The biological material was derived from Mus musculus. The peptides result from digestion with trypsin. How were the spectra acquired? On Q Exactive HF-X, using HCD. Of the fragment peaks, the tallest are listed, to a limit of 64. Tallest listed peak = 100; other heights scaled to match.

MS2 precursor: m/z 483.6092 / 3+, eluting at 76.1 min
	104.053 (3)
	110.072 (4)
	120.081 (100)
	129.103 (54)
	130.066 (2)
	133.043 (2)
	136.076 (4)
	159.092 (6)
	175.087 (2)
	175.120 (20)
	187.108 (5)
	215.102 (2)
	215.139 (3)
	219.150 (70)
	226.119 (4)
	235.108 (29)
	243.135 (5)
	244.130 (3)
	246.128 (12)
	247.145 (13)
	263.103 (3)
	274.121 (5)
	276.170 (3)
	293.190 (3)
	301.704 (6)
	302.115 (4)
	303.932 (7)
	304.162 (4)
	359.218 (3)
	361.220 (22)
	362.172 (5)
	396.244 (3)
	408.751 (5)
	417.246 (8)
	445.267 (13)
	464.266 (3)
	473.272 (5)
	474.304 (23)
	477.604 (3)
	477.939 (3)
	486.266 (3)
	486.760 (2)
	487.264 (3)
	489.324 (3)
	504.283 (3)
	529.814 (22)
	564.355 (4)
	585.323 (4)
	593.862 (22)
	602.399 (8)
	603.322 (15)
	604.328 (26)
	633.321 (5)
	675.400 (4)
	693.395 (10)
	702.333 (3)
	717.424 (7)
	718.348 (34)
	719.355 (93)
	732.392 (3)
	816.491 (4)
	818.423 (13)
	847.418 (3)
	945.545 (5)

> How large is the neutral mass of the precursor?
In daltons, 1447.806, from (m/z − 1.00728) × 3.

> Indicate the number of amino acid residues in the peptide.
12 residues long.

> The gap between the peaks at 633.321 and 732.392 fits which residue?
The gap equals 99.071 and corresponds to valine (V), which has a residue mass of 99.068.

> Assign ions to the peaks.
175.120 -> y1; 361.220 -> y3; 474.304 -> y4; 602.399 -> y5; 301.704 -> y5²⁺; 717.424 -> y6; 359.218 -> y6²⁺; 816.491 -> y7; 408.751 -> y7²⁺; 945.545 -> y8; 473.272 -> y8²⁺; 529.814 -> y9²⁺; 593.862 -> y10²⁺; 396.244 -> y10³⁺; 445.267 -> y11³⁺; 263.103 -> b2; 504.283 -> b4; 633.321 -> b5; 732.392 -> b6; 847.418 -> b7; 293.190 -> y5-NH3²⁺; 464.266 -> y8-H2O²⁺; 486.266 -> b4-H2O; 244.130 -> b4-NH3²⁺; 235.108 -> a2; 477.604 -> prec-H2O³⁺; 477.939 -> prec-NH3³⁺; 187.108 -> int. SV; 215.102 -> int. VD; 215.139 -> int. LE-CO; 243.135 -> int. LE; 276.170 -> int. FK; 120.081 -> imm(F)

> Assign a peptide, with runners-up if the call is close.
DFKLEVDKLSVR [confident]
Looks chimeric with: FVDWIER [z=2] - 247.145 -> b2; 304.162 -> y2; 362.172 -> b3; 417.246 -> y3; 603.322 -> y4; 718.348 -> y5